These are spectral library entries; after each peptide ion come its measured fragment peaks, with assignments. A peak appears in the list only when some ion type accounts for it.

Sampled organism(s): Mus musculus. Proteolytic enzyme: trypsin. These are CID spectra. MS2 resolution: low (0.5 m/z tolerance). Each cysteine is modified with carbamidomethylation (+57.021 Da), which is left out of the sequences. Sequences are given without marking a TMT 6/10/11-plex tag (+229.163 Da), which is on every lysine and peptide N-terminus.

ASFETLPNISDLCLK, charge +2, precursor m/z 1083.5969
[649.2,5] (y3)|[664.2,14] (b4)|[665.1,6] (b4 13C)|[747.2,5] (b5-H2O)|
[762.2,24] (y4)|[763.2,12] (y4 13C)|[765.2,21] (b5)|[850.3,6] (a6)|
[860.2,10] (b6-H2O or y5-NH3)|[878.2,50] (b6)|[879.3,33] (b6 13C)|[964.3,10] (y6)|
[1202.4,4] (b9)|[1288.5,42] (y9)|[1289.6,100] (b10)|[1401.5,4] (y10)|
[1404.4,9] (b11)
Assignment confidence: very high, 99%

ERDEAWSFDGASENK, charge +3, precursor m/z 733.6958
[315.7,6] (b3²⁺)|[376.3,4] (y1)|[490.3,12] (y2)|[491.4,3] (y2 13C)|
[552.1,3] (b7²⁺)|[619.3,8] (y3)|[630.4,3] (b3)|[683.5,100] (b9²⁺)|
[706.3,14] (y4)|[728.0,30] (precursor-H2O³⁺)|[747.5,17] (b11²⁺)|[777.3,5] (y5)|
[791.1,10] (b12²⁺)|[834.3,32] (y6)|[835.3,11] (y6 13C)|[855.3,8] (b13²⁺)|
[949.4,4] (y7)
Assignment confidence: very high, 99%

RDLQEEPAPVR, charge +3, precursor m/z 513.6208
[175.1,10] (y1)|[251.3,13] (b2²⁺)|[270.2,5] (y5²⁺)|[354.2,6] (y3-NH3)|
[371.4,16] (y3)|[436.4,37] (b5²⁺)|[491.9,52] (b6-H2O²⁺)|[500.9,100] (b6²⁺)|
[507.7,39] (precursor-H2O³⁺)|[539.4,80] (y5)|[549.4,7] (b7²⁺)|[584.9,55] (b8²⁺)|
[633.5,18] (b9²⁺)|[668.7,29] (y6)|[682.9,63] (b10²⁺)
Assignment confidence: very high, 99%